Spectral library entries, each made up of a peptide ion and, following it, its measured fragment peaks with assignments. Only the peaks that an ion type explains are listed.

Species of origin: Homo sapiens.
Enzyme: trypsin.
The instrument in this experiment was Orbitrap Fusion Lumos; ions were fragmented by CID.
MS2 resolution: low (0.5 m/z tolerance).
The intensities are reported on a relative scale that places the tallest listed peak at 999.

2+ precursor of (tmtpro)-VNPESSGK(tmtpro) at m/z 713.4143
376.27 199 a(1)
404.29 658 b(1)
451.20 175 y(1)
490.27 104 a(2) or y(2)-H2O
508.41 249 y(2)
518.35 930 b(2)
519.41 193 b(2) isotope
595.35 279 y(3)
682.37 449 y(4)
683.33 118 y(4) isotope
704.55 808 precursor-H2O^2+
744.46 395 b(4)
831.54 230 b(5)
908.51 785 y(6)
909.53 138 y(6) isotope
918.47 99 b(6)
1005.56 137 y(7)-NH3
1022.59 999 y(7)
1023.51 115 y(7) isotope
Confidence: very strong

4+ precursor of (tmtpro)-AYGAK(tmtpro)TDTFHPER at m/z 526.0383
175.12 62 y(1)
269.71 281 y(4)^2+
343.30 51 y(5)^2+
376.19 88 b(1)
393.84 530 y(6)^2+
401.24 936 y(3)
402.26 196 y(3) isotope
501.89 104 y(8)^2+
538.27 534 y(4)
550.48 849 b(5)^2+
567.85 610 b(10)^3+
596.34 158 b(3)
597.37 58 b(3) isotope
600.76 128 b(6)^2+
658.57 999 b(7)^2+
685.38 169 y(5)
686.43 85 y(5) isotope
708.79 264 b(8)^2+ or y(9)-H2O^2+
768.40 70 y(6)-H2O
773.64 227 b(9)-H2O^2+ or y(11)-NH3^2+
782.56 733 b(9)^2+
786.41 148 y(6)
901.36 59 y(7)
Confidence: very strong